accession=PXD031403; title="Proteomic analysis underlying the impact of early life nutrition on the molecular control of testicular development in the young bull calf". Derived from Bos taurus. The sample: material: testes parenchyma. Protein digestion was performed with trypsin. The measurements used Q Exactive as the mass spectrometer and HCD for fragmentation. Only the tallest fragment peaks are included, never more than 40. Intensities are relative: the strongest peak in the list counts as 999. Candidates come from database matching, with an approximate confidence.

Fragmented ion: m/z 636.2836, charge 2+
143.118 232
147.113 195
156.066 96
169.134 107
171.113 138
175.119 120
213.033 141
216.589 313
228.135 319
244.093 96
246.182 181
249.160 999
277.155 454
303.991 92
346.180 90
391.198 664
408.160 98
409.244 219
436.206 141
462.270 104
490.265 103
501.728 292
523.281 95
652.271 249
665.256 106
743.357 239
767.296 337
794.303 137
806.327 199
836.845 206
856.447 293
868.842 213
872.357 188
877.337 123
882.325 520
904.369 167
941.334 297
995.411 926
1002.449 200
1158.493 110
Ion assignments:
mz,ion
175.119,y1 +R
652.271,y5
767.296,y6 +D
882.325,y7 +D
995.411,y8 +L
277.155,b2 +LY
249.160,a2
Candidates, best first:
* LYLDDSETC[Carbamidomethyl]R	99%
Modifications: carbamidomethylation on C9; Formula: C52H82N14O21S; Mass error: +2.1 ppm; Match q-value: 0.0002; Protein match: E3 SUMO-protein ligase RanBP2 (RANBP2, P48820); Location: 554-563; Residues the ladder does not order: L1-Y2, S6-C9